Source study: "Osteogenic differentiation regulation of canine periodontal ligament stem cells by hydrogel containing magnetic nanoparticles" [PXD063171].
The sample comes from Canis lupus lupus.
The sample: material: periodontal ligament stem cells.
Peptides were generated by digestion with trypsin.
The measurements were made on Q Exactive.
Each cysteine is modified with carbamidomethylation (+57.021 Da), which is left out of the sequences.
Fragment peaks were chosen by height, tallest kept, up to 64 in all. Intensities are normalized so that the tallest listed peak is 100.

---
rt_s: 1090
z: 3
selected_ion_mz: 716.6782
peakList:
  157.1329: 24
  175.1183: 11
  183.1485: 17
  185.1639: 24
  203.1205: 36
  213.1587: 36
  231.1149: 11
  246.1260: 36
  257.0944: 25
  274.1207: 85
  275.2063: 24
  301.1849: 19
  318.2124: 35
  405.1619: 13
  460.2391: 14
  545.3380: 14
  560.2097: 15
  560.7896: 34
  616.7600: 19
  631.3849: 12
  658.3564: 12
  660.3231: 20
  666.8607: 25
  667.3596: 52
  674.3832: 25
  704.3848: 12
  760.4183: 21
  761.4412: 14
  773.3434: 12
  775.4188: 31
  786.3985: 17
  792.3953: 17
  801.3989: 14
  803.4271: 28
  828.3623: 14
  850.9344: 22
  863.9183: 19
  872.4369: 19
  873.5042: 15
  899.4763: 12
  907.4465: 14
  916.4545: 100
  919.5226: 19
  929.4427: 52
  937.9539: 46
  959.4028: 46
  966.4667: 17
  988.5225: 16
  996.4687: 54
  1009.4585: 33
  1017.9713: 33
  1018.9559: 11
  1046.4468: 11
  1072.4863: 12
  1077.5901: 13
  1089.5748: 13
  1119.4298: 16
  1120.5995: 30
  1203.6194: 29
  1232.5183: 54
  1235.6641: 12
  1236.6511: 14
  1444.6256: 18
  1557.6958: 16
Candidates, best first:
  LCMVRPCEADLEENIK[Carbamyl]K - uncertain
  LCMVRPCEADLEENIKK[Carbamyl] - outside chance
The doubt is over which residue is modified.
Precursor neutral mass: 2147.013 Da
Peaks accounted for (top candidate): 246.1260 = a2 | 274.1207 = b2 | 301.1849 = y2-NH3 | 318.2124 = y2 | 405.1619 = b3 | 545.3380 = y4 | 616.7600 = b10++ | 660.3231 = b5 | 674.3832 = y5 | 786.3985 = y6-NH3 | 803.4271 = y6 | 863.9183 = y14-NH3++ | 872.4369 = y14++ | 899.4763 = y7-NH3 | 929.4427 = y15-NH3++ | 937.9539 = y15++ | 1009.4585 = y16-NH3++ | 1017.9713 = y16++ | 1046.4468 = b8 | 1232.5183 = b10